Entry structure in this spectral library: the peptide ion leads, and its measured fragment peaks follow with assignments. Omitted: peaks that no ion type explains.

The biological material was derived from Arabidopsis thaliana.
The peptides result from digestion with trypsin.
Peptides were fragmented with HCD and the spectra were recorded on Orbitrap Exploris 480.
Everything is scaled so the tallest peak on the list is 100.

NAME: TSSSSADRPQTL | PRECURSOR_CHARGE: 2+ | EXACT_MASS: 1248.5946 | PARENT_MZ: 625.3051
    132.102 <7> "y1"
    147.077 <13> "int. SS-CO"
    157.061 <9> "int. SS-H2O"
    161.093 <68> "a2"
    171.077 <29> "b2-H2O"
    175.072 <12> "int. SS"
    189.088 <50> "b2"
    215.140 <3> "y2-H2O"
    226.119 <9> "int. PQ"
    230.114 <3> "int. QT"
    233.150 <18> "y2"
    258.109 <26> "b3-H2O"
    276.120 <3> "b3"
    327.167 <3> "int. PQT"
    343.174 <2> "int. ADR"
    345.141 <8> "b4-H2O"
    430.205 <2> "int. SADR"
    435.229 <2> "y8-H2O^2"
    458.262 <11> "y4"
    522.261 <4> "y10-H2O^2"
    614.363 <19> "y5"
    712.369 <3> "y6-NH3"
    729.391 <41> "y6"
    792.349 <11> "b8"
    800.428 <53> "y7"
    869.450 <5> "y8-H2O"
    870.440 <4> "y8-NH3"
    887.460 <77> "y8"
    956.482 <6> "y9-H2O"
    974.493 <67> "y9"
    989.466 <6> "a10"
    1017.462 <11> "b10"
    1043.513 <9> "y10-H2O"
    1061.525 <100> "y10"
    1130.546 <3> "y11-H2O"
    1148.555 <12> "y11"
How sure: 99%

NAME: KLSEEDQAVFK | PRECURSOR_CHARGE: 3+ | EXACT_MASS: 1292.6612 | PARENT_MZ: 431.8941
    120.081 <58> "imm F"
    129.103 <95> "y1-H2O"
    130.087 <34> "y1-NH3"
    143.118 <9> "int. AV-CO"
    147.113 <83> "y1"
    171.114 <16> "int. AV"
    173.129 <13> "int. LS-CO"
    201.124 <10> "int. LS"
    217.083 <16> "int. SE"
    219.150 <6> "int. VF-CO"
    242.187 <23> "b2"
    244.094 <12> "int. DQ"
    247.146 <8> "int. VF"
    276.172 <14> "y2-H2O"
    294.182 <100> "y2"
    318.182 <6> "int. AVF"
    329.220 <9> "b3"
    393.252 <36> "y3"
    440.252 <10> "b4-H2O"
    458.263 <23> "b4"
    464.287 <43> "y4"
    575.319 <31> "y5-NH3"
    587.305 <18> "b5"
    592.347 <11> "y5"
    702.330 <27> "b6"
    812.382 <7> "b7-H2O"
    830.391 <9> "b7"
How sure: 99%

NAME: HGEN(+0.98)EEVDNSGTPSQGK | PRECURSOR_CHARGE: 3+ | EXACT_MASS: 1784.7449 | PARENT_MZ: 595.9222
    129.102 <13> "y1-H2O"
    202.084 <9> "int. NS"
    204.135 <12> "y2"
    230.078 <11> "int. DN"
    258.643 <23> "y5^2"
    315.168 <9> "y3-NH3"
    332.194 <13> "y3"
    372.190 <9> "y8-H2O^2"
    419.227 <15> "y4"
    429.212 <11> "y9-H2O^2"
    439.158 <27> "b4"
    516.279 <100> "y5"
    547.705 <10> "b10-H2O^2"
    568.200 <44> "b5"
    617.328 <19> "y6"
    674.346 <30> "y7"
    679.235 <19> "b6-H2O"
    697.244 <73> "b6"
    761.381 <16> "y8"
    768.321 <13> "a7"
    796.316 <26> "b7"
    911.340 <25> "b8"
    1025.382 <10> "b9"
How sure: 95%